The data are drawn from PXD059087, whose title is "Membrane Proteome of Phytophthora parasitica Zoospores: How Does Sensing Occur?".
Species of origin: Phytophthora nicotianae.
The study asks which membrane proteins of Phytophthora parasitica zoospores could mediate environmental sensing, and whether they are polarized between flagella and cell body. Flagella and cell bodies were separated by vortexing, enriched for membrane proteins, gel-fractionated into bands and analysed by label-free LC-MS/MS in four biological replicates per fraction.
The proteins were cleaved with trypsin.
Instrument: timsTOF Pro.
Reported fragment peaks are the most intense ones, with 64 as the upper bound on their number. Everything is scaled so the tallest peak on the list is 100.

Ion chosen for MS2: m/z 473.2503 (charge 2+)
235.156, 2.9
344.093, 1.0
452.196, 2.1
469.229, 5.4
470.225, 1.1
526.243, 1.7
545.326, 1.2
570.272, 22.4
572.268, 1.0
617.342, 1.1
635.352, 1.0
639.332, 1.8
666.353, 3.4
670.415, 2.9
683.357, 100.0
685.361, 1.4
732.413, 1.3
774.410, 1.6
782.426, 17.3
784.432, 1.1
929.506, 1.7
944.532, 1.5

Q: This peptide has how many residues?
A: 7 residues long.

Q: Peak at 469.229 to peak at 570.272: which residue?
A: The gap amounts to 101.043; the matching residue is threonine (T) at residue mass 101.048.

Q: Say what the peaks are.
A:
469.229  y3
570.272  y4
683.357  y5
782.426  y6
452.196  y3-17

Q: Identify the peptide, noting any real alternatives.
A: {"YVLTMYR": 0.99}

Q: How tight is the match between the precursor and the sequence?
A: m/z (calc) = 473.2468; error = +7.5 ppm.